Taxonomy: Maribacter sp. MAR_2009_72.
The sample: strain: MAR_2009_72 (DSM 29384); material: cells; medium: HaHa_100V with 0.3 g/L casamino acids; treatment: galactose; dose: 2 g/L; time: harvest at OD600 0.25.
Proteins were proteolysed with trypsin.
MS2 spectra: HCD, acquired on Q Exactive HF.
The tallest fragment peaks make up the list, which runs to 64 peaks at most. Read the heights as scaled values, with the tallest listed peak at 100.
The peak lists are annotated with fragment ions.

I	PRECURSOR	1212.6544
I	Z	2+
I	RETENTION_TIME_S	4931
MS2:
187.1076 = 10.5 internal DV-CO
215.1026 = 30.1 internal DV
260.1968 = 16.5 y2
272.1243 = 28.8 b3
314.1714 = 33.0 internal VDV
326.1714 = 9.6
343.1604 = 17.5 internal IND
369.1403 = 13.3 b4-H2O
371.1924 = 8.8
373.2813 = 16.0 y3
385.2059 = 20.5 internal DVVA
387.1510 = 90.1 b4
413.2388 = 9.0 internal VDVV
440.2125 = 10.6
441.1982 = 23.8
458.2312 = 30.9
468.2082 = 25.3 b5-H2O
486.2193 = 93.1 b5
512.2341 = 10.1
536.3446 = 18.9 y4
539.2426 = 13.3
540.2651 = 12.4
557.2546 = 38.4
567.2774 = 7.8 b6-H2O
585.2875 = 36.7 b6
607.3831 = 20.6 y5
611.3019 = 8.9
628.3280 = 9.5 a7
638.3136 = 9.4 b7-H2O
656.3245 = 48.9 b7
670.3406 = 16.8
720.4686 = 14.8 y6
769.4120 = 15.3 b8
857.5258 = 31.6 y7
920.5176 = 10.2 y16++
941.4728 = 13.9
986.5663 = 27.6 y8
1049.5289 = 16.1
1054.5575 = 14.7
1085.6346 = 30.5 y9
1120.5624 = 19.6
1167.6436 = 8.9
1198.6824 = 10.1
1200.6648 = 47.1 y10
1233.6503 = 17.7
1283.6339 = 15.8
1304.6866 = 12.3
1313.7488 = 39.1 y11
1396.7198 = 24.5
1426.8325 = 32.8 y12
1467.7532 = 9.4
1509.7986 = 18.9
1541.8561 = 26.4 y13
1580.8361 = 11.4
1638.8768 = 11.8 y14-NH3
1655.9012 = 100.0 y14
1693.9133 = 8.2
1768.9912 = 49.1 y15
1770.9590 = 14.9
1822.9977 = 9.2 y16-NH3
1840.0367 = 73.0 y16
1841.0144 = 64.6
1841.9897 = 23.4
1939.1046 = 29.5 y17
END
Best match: GDVDVVAINDLLDVEHLAYLLK (0.99)
Chemical formula: C110H178N26O35
Precursor error: -0.2 ppm
Share of listed intensity explained: 69%
Precursor neutral mass: 2423.294 Da